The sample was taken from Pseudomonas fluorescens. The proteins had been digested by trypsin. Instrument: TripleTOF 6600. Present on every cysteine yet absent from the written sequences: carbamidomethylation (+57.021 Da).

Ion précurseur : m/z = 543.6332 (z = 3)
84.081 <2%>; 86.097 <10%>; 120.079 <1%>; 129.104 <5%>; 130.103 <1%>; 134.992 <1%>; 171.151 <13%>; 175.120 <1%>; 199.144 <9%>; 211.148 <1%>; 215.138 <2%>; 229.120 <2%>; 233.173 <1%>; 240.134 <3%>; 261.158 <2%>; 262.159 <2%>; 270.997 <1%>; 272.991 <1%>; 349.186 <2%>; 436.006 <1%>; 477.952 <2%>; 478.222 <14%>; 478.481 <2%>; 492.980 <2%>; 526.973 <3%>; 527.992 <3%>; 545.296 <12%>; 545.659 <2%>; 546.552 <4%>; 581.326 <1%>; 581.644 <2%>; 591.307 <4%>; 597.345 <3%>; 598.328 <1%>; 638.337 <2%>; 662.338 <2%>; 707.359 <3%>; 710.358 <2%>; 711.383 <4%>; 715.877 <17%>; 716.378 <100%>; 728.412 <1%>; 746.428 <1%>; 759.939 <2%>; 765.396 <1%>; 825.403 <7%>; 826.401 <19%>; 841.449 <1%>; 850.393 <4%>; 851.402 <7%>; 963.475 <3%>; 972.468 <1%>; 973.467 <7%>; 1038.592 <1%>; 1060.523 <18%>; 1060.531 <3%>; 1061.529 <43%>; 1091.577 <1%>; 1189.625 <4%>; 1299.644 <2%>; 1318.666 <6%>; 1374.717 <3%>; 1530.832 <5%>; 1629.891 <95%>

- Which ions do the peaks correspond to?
  84.081: imm. K-NH3; 86.097: imm. L/I; 171.151: a2; 175.120: y1; 199.144: b2; 349.186: y3; 478.222: y4; 591.307: y5; 707.359: y13-NH3²⁺; 715.877: y13²⁺; 850.393: y8; 963.475: y9; 1038.592: b10; 1060.523: y10; 1299.644: y12-H2O

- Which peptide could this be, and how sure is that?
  {"VVLEKPIGSDLESSR": 0.99}

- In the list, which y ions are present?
  y1, y3, y4, y5, y8, y9, y10 and y13.

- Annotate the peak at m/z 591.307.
  m/z 591.307 is y5: the last 5 residues (LESSR), charge 1+.

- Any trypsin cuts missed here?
  None were missed.